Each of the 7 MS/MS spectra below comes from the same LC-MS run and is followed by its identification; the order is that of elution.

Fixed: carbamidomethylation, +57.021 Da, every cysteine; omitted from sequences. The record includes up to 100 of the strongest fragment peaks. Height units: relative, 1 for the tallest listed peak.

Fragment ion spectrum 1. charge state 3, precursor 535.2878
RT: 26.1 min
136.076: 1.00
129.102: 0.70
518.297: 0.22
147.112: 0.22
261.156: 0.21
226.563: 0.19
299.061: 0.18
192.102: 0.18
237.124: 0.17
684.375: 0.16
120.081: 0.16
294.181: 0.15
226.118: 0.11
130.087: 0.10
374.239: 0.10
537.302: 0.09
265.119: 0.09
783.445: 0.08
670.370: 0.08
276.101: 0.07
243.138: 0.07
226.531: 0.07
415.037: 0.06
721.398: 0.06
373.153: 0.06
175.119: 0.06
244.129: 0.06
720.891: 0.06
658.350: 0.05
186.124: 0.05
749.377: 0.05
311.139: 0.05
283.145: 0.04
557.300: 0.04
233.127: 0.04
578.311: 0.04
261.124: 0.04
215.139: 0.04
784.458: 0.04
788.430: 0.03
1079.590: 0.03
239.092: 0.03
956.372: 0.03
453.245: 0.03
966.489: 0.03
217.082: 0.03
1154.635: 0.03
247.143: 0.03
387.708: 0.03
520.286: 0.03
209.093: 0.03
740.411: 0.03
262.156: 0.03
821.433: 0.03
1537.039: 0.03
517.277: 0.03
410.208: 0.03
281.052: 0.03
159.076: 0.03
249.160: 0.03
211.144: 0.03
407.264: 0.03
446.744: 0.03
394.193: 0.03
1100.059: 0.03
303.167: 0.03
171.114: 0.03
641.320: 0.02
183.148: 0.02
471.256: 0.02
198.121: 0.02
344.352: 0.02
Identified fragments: 147.112 y1, 261.156 y2, 374.239 y3, 537.302 y4, 684.375 y5, 783.445 y6, 1154.635 y9, 670.370 y11²⁺, 720.891 y12²⁺, 265.119 b2, 129.102 y1-H2O, 130.087 y1-NH3, 244.129 y2-NH3, 520.286 y4-NH3, 237.124 a2, 159.076 TG internal, 186.124 GK internal, 247.143 VF internal, 283.145 FY-CO internal, 311.139 FY internal, 410.208 VFY internal, 471.256 ENKV internal, 120.081 imm. F, 136.076 imm. Y, 721.398 y12²⁺ isotope
Rank 1: YTGKENKVFYINK (99%)
Error: +0.6 ppm
Intensity explained: 59%

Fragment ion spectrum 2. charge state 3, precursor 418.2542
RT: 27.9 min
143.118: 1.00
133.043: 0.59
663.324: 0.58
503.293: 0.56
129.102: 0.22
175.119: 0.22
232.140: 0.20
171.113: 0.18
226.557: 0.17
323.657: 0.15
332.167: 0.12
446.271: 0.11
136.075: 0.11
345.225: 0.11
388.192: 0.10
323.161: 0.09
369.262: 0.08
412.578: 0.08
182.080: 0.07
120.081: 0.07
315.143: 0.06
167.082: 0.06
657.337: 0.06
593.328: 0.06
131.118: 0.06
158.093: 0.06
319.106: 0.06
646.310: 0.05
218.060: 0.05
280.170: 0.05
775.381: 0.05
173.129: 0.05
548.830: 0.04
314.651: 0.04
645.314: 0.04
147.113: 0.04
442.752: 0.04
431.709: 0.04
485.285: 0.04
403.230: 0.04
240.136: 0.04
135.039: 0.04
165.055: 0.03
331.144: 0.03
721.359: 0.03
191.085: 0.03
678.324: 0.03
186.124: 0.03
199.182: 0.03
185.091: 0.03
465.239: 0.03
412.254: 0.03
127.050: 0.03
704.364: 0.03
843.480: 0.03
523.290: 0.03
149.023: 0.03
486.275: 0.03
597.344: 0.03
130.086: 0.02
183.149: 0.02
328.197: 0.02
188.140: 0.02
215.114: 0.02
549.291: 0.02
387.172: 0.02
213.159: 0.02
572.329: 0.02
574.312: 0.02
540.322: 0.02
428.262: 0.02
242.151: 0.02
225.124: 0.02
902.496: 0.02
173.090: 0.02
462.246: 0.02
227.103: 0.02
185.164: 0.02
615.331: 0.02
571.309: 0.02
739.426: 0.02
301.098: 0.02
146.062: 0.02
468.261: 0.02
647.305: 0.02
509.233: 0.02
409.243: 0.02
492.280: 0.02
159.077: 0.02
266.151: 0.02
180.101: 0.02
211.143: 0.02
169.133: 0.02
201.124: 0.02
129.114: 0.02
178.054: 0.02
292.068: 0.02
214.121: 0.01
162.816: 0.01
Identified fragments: 175.119 y1, 403.230 y3, 280.170 y4²⁺, 442.752 y7²⁺, 492.280 y8²⁺, 548.830 y9²⁺, 369.262 b3, 158.093 y1-NH3, 657.337 y5-NH3, 540.322 y9-NH3²⁺, 129.114 a1, 412.254 parent-H2O³⁺, 412.578 parent-NH3³⁺
Rank 1: RLVPLDRVER (90%)
Error: -0.3 ppm
Intensity explained: 10%

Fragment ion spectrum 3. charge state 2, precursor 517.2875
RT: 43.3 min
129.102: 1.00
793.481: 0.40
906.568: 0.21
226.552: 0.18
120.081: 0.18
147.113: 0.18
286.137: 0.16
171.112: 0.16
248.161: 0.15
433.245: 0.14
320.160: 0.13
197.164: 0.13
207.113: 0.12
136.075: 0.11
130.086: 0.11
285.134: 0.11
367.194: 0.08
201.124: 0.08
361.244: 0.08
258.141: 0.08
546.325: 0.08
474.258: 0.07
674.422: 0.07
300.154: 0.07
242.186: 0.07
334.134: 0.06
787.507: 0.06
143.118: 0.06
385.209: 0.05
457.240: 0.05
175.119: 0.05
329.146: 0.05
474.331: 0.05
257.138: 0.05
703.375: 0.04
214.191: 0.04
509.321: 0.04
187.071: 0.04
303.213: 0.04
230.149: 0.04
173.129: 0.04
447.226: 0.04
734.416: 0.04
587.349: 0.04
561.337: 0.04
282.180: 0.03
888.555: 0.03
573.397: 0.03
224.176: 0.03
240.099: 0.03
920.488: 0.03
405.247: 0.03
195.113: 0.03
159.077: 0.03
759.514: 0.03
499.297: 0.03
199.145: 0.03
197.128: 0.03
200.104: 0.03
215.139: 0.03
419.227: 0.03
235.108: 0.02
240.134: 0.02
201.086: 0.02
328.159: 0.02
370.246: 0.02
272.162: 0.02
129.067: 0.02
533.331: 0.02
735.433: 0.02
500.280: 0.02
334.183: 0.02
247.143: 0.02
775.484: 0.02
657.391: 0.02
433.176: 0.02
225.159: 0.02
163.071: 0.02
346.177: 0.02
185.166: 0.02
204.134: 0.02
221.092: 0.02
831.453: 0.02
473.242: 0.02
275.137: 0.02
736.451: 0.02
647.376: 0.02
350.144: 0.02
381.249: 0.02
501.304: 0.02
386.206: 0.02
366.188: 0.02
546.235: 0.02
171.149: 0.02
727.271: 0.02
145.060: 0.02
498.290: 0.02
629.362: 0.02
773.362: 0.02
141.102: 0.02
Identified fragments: 346.177 y3, 474.258 y4, 587.349 y5, 734.416 y6, 920.488 y8, 171.112 b2, 300.154 b3, 447.226 b4, 200.104 y2-H2O, 201.086 y2-NH3, 328.159 y3-H2O, 329.146 y3-NH3, 457.240 y4-NH3, 143.118 a2, 272.162 a3, 419.227 a4, 120.081 imm. F
Rank 1: LGEFIKQQA (90%)
Error: +0.1 ppm
Intensity explained: 15%
Looks chimeric with: KIGYVLLTK [z=2] - 147.113 y1, 242.186 b2, 248.161 y2, 361.244 y3, 561.337 b5, 573.397 y5, 674.422 b6, 787.507 b7, 793.481 y7, 888.555 b8, 906.568 y8

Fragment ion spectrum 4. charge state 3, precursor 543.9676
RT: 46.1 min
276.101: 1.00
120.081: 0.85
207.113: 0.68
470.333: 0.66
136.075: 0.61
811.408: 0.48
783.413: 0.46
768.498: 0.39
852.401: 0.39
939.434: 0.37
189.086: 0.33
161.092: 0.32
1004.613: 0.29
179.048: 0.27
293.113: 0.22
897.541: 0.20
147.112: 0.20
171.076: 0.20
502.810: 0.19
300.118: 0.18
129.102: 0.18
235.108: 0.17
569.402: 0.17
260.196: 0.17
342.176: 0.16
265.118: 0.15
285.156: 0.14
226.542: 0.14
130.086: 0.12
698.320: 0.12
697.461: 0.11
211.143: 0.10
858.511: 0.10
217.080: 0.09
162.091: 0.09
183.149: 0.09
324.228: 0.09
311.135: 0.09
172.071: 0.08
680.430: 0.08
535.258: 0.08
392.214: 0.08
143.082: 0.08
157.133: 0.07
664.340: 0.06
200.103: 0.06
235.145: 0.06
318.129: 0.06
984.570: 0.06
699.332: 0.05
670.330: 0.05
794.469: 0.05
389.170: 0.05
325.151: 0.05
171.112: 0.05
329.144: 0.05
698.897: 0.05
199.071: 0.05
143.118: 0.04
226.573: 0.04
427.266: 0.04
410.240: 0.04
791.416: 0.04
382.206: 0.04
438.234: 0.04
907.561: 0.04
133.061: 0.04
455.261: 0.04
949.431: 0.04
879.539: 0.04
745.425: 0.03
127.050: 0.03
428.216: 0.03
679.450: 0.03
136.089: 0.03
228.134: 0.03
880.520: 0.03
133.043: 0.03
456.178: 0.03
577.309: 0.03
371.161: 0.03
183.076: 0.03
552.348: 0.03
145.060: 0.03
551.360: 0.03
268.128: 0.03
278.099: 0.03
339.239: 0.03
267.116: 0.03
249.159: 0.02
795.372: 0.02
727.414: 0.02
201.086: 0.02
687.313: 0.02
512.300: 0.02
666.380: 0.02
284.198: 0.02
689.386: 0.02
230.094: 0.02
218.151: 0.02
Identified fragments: 147.112 y1, 260.196 y2, 551.360 y4, 666.380 y5, 794.469 y6, 907.561 y7, 1004.613 y8, 502.810 y8²⁺, 552.348 y9²⁺, 235.108 b2, 129.102 y1-H2O, 130.086 y1-NH3, 689.386 y11-H2O²⁺, 207.113 a2, 339.239 PLK internal, 456.178 YEY internal, 745.425 PLKDKY internal, 136.075 imm. Y
Rank 1: AYEYVPLKDKYLK (99%)
Error: -0.3 ppm
Intensity explained: 22%

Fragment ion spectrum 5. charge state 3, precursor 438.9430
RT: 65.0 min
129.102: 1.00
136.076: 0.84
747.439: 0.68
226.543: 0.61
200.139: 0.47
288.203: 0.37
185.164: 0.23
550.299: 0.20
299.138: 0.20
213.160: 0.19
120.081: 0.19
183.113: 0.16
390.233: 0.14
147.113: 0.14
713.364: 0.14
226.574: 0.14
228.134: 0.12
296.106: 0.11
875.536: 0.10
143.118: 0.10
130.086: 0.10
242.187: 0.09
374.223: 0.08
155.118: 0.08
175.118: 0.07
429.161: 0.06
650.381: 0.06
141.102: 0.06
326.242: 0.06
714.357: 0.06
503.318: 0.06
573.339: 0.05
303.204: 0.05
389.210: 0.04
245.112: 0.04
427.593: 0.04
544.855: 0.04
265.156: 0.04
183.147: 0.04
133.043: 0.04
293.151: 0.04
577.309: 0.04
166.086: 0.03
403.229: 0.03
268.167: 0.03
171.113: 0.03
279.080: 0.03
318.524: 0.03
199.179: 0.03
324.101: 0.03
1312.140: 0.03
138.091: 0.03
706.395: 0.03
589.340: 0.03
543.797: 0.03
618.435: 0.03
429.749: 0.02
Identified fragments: 147.113 y1, 303.204 y3, 390.233 y4, 503.318 y5, 650.381 y6, 747.439 y7, 374.223 y7²⁺, 875.536 y8, 228.134 b2, 129.102 y1-H2O, 130.086 y1-NH3, 200.139 a2, 326.242 LVI internal, 120.081 imm. F
Rank 1: NLVIKPFLSGVK (99%)
Error: +0.0 ppm
Intensity explained: 42%

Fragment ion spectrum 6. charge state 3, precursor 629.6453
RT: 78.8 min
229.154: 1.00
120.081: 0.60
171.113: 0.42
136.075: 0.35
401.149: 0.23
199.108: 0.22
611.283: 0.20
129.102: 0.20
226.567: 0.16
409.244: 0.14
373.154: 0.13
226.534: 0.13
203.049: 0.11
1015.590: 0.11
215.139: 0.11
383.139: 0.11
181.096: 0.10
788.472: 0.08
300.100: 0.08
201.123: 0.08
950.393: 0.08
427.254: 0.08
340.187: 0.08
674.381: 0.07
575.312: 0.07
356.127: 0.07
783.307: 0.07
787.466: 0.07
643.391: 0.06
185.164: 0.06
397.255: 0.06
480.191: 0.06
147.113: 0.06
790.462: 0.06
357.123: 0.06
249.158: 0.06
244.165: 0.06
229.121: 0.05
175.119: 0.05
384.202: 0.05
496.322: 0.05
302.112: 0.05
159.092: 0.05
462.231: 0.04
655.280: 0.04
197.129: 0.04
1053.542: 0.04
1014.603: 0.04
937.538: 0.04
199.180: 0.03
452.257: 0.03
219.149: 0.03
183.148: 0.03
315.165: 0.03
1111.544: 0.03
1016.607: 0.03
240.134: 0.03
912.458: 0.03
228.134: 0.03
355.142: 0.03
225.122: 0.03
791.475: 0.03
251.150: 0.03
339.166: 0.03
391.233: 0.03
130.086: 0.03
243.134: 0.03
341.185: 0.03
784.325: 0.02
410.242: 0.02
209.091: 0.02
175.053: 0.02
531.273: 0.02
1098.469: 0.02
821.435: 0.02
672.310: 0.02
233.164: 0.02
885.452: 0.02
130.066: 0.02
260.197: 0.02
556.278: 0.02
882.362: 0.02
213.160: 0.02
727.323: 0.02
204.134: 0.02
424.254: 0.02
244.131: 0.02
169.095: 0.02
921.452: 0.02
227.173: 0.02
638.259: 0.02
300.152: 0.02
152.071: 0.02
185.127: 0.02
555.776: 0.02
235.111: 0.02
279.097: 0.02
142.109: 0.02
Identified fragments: 147.113 y1, 260.197 y2, 397.255 y3, 496.322 y4, 643.391 y5, 790.462 y6, 937.538 y7, 672.310 b5, 950.393 b7, 129.102 y1-H2O, 130.086 y1-NH3, 240.134 b2-H2O, 655.280 b5-NH3, 384.202 FVH internal, 531.273 FFVH internal, 120.081 imm. F, 136.075 imm. Y, 159.092 imm. W
Rank 1: KEWNNYDFFFVHIK (99%)
Error: -0.6 ppm
Intensity explained: 25%
Looks chimeric with: ELGGLLVIGTER [z=2] - 175.119 y1, 243.134 b2, 462.231 y4, 575.312 y5, 674.381 y6, 787.466 y7

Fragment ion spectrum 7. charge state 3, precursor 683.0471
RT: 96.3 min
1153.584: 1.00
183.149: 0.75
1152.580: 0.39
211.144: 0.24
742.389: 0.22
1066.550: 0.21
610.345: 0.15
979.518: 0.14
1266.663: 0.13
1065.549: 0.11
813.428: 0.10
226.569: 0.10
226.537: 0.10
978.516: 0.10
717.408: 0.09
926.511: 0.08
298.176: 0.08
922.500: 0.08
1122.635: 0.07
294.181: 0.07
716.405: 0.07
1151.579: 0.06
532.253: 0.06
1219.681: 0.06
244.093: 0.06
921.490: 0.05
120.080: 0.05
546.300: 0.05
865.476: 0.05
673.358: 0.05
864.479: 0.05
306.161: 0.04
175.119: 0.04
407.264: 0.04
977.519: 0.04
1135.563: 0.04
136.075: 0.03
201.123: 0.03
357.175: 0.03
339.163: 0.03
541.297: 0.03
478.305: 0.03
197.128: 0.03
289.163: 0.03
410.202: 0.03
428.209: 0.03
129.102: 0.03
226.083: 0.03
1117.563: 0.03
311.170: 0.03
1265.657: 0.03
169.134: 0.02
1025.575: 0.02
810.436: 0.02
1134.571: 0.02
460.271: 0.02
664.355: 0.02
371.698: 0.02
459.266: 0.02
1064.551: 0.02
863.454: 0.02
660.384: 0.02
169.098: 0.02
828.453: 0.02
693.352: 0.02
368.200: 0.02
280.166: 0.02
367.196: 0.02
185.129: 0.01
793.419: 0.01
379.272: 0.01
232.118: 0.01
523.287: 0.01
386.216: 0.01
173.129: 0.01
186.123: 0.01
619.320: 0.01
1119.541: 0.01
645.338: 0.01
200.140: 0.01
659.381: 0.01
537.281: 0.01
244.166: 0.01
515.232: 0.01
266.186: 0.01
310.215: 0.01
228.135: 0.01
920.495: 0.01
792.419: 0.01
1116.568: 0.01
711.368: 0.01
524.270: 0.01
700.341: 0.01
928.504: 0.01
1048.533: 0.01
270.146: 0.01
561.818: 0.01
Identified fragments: 175.119 y1, 306.161 y2, 532.253 y4, 645.338 y5, 742.389 y6, 371.698 y6²⁺, 813.428 y7, 926.511 y8, 1025.575 y9, 1122.635 y10, 561.818 y10²⁺, 1219.681 y11, 610.345 y11²⁺, 244.093 b2, 357.175 b3, 428.209 b4, 541.297 b5, 828.453 b8, 515.232 y4-NH3, 226.083 b2-H2O, 339.163 b3-H2O, 410.202 b4-H2O, 523.287 b5-H2O, 524.270 b5-NH3, 711.368 b7-H2O, 810.436 b8-H2O
Rank 1: ENIALSTVPPVIAPLPEMR (99%)
Error: +0.5 ppm
Intensity explained: 20%

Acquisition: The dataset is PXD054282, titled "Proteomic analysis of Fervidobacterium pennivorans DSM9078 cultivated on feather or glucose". Sample from Fervidobacterium pennivorans DSM 9078. Sample details: strain: DSM 9078; genome: CP003260. Digested with trypsin. Acquisition instrument: Orbitrap Exploris 480.